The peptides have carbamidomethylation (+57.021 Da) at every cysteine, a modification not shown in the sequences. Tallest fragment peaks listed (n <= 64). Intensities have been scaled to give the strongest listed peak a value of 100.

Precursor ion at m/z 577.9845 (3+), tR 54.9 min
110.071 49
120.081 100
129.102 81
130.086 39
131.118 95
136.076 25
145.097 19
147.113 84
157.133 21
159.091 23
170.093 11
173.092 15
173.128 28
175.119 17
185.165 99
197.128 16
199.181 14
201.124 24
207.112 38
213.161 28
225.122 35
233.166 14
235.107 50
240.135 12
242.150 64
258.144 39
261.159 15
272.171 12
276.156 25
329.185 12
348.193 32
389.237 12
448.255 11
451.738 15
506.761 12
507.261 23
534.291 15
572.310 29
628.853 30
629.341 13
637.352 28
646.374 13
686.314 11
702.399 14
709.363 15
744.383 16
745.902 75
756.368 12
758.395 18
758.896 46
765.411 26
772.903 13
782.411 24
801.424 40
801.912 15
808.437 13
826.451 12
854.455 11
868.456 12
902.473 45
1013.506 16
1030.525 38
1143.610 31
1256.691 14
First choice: LQSFLLQHQTFLEK
Probability: 0.99
Theoretical neutral mass: 1730.9356 Da; Mass error: -2.2 ppm; Intensity explained: 60%; Backbone bonds with an ion: 11 of 13; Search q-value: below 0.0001; Observed mass: 1730.932 Da
Interpreted peaks:
  110.071 imm. H
  120.081 imm. F
  129.102 y1-18
  130.086 y1-17
  147.113 y1
  207.112 internal SF-28
  225.122 b2-17
  233.166 internal FL-28
  235.107 internal SF
  242.150 b2
  258.144 y2-18
  261.159 internal FL
  276.156 y2
  329.185 b3
  348.193 internal SFL
  389.237 y3
  451.738 y7^2+
  506.761 y8-18^2+
  507.261 y8-17^2+
  572.310 y9^2+
  628.853 y10^2+
  637.352 y5
  745.902 y12^2+
  765.411 y6
  801.424 y13-17^2+
  902.473 y7
  1013.506 y8-17
  1030.525 y8
  1143.610 y9
  1256.691 y10

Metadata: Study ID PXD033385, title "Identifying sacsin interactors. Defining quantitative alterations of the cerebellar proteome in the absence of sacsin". Species in the dataset: Homo sapiens and Mus musculus. Conditions of this sample: strain: C57BL/6; material: cerebellum; genotype: wild type; extract: whole tissue lysate (8 M urea); method: Orbitrap Exploris 480. Digest: trypsin. Fragmentation by HCD.